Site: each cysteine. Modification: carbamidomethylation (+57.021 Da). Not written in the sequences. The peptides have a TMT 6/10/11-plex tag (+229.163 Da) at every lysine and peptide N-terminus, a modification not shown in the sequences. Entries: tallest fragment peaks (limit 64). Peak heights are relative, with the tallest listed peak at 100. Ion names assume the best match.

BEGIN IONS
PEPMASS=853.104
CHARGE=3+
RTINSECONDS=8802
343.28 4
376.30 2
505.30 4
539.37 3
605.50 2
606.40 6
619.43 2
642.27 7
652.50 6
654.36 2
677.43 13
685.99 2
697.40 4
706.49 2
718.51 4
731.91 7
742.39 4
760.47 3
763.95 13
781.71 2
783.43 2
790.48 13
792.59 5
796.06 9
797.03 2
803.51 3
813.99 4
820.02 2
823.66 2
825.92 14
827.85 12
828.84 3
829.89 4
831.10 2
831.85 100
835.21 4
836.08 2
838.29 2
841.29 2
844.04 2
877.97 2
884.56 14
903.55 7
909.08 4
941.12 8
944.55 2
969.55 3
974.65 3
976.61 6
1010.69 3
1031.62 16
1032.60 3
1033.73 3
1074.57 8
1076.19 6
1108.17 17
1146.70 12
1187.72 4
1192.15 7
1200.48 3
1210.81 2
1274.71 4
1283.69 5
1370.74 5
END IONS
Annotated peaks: y5 = 505.30; y6 +T = 606.40; y7 +A = 677.43; y8 +I = 790.48; y9 +L = 903.55; y10 +A = 974.65; y11 +G = 1031.62; y12 +D = 1146.70; y13 +H = 1283.69; y14 +S = 1370.74; y14 2+ = 685.99; y15 2+ +I = 742.39; y21 2+ = 1108.17; b3 +LPV = 539.37; b4 +I = 652.50; b7 +CM[Oxidation]D = 1074.57; b8 +I = 1187.72; b9 +S = 1274.71; b11 2+ +HD = 763.95; b12 2+ +G = 792.59; b13 2+ +A = 827.85; b14 2+ +L = 884.56; b15 2+ +I = 941.12; b16 2+ +A = 976.61; b21 2+ = 1192.15; y11 iso1 = 1032.60
Best candidate: LPVICM[Oxidation]DISHDGALIATGSADR - high, 99%
Bond coverage: 15 of 21 | Organism: Homo sapiens | Precursor neutral mass: 2556.290 Da

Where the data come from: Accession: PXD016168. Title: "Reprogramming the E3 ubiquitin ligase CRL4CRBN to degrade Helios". Species sampled: Homo sapiens. Sample details: run type: fraction series; strain: Jurkat; material: cells; health: T-cell acute lymphoblastic leukemia cell line; time: 4 hours; tmt channels: vehicle (DMSO) x3, ALV1 1 µM, ALV2 1 µM; fraction: 11. The protease here was trypsin. Measured on Orbitrap Fusion Lumos (CID). Fragment m/z values are accurate only to about 0.5.